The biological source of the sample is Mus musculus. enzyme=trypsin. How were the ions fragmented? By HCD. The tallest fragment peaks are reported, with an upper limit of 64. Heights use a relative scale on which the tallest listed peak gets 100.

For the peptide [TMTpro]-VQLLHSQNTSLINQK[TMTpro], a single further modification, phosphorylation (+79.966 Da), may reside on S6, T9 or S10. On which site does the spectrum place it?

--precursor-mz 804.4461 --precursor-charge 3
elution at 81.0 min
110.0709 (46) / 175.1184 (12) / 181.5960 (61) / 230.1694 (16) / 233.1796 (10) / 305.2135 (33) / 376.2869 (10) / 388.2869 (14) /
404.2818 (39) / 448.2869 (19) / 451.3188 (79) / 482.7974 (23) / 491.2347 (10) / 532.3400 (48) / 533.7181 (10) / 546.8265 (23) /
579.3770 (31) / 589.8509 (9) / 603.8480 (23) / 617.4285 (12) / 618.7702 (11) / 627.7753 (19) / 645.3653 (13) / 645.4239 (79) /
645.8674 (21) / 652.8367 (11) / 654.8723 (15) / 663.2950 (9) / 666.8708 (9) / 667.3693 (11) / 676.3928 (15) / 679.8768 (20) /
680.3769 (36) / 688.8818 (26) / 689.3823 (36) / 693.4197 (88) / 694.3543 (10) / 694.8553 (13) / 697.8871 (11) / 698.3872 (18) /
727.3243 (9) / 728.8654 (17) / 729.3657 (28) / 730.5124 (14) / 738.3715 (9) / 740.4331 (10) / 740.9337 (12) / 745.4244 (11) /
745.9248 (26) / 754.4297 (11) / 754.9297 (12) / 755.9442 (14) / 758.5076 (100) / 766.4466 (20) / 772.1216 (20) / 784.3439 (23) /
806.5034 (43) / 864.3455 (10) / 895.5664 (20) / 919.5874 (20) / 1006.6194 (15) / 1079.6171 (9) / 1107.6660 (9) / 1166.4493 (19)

S6 bears the modification, and the peptide is [TMTpro]-VQLLHS[Phospho]QNTSLINQK[TMTpro]. Modification at S6 explains b(8)^2+ at 652.8367 and y(7) at 1107.6660; modification at T9 does not. Evidence: b(8)^2+ at 652.8367, y(6) at 1006.6194 and y(7) at 1107.6660. Fits S6. Does not fit S10.

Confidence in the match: 99%
Peak assignments: H immonium (110.0709); whole tag (305.2135); a(1) (376.2869); b(1) (404.2818); b(5)^2+ (448.2869); y(1) (451.3188); b(6)-H3PO4^2+ (482.7974); b(2) (532.3400); b(7)-H3PO4^2+ (546.8265); y(2) (579.3770); b(8)-H3PO4^2+ (603.8480); a(3) (617.4285); b(3) (645.4239); b(8)^2+ (652.8367); y(9)-NH3^2+ (666.8708); y(9)-NH3^2+ isotope (667.3693); y(3)-NH3 (676.3928); y(3) (693.4197); b(9)-H2O^2+ (694.3543); b(9)-H2O^2+ isotope (694.8553); b(10)-H3PO4^2+ (697.8871); b(10)-H3PO4^2+ isotope (698.3872); a(4) (730.5124); b(11)-H3PO4^2+ (754.4297); b(11)-H3PO4^2+ isotope (754.9297); b(4) (758.5076); y(4) (806.5034); b(5) (895.5664); y(5) (919.5874); y(6) (1006.6194); y(7) (1107.6660)